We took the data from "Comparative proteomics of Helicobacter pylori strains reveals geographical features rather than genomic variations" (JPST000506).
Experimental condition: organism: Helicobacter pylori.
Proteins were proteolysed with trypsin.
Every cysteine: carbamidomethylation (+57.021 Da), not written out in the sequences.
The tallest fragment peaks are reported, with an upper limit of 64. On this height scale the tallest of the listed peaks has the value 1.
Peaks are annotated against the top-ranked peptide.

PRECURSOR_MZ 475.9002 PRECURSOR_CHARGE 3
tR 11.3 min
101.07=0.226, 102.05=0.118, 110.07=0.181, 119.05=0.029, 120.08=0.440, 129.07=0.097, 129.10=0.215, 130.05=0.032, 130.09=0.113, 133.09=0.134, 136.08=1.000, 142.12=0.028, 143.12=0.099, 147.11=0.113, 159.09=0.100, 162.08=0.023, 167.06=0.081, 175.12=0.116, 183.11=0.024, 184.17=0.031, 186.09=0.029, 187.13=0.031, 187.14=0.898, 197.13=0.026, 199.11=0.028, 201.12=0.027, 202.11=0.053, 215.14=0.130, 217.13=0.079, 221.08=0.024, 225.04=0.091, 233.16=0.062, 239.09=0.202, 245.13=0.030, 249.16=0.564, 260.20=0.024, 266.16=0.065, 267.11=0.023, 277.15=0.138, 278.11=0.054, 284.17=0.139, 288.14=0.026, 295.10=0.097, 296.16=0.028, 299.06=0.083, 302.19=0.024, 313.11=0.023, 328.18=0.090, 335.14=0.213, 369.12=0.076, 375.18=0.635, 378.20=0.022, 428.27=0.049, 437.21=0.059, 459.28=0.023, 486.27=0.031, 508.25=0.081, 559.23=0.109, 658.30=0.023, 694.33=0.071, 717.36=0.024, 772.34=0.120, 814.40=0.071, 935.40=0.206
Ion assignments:
147.11,y1+
284.17,y2+
559.23,y4+
658.30,y5+
772.34,y6+
935.40,y7+
215.14,b2+
378.20,b3+
129.10,y1-H2O+
130.09,y1-NH3+
266.16,y2-H2O+
197.13,b2-H2O+
187.14,a2+
110.07,imm H
136.08,imm Y
Top candidate: TLYIYNVCDHK
Reliability: high, 99%
Monoisotopic mass: 1424.6758 Da
Matched intensity: 41%
Cleavages seen: 8 of 10
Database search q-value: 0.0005
Measured neutral mass: 1424.679 Da
Residues whose order the peaks leave open: T1-L2, C8-D9